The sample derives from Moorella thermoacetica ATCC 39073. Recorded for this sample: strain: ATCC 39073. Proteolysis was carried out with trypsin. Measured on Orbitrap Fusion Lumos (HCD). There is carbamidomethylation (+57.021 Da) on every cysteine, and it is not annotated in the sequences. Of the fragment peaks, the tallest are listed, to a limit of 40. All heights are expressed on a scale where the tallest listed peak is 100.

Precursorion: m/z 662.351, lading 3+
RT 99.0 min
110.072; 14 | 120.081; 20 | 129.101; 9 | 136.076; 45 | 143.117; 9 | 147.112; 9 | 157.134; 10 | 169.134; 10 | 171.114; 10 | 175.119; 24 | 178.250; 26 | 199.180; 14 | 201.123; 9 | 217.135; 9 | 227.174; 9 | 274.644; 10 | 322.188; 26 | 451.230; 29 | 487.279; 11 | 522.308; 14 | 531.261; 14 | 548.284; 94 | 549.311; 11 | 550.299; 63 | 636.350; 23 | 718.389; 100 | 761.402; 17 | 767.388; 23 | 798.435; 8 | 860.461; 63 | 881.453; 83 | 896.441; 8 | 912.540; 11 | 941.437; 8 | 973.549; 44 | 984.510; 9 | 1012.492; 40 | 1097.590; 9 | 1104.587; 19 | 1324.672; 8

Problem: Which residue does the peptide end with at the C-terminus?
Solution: Arginine [R].

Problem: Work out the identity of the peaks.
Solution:
m/z 175.119: y1
m/z 322.188: y2
m/z 548.284: y4
m/z 274.644: y4 2+
m/z 718.389: y6
m/z 881.453: y7
m/z 1012.492: y8
m/z 451.230: b4
m/z 550.299: b5
m/z 761.402: b8
m/z 860.461: b9
m/z 973.549: b10
m/z 487.279: b10 2+
m/z 1104.587: b11
m/z 1324.672: b13
m/z 531.261: y4-NH3
m/z 143.117: internal-GI-CO
m/z 171.114: internal-GI
m/z 110.072: immonium H
m/z 120.081: immonium F
m/z 136.076: immonium Y

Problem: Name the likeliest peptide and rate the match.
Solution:
- EALHVPGGVLMYGIPEFR: 0.98

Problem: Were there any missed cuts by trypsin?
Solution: None were missed.

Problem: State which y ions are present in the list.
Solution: y1, y2, y4, y6, y7 and y8.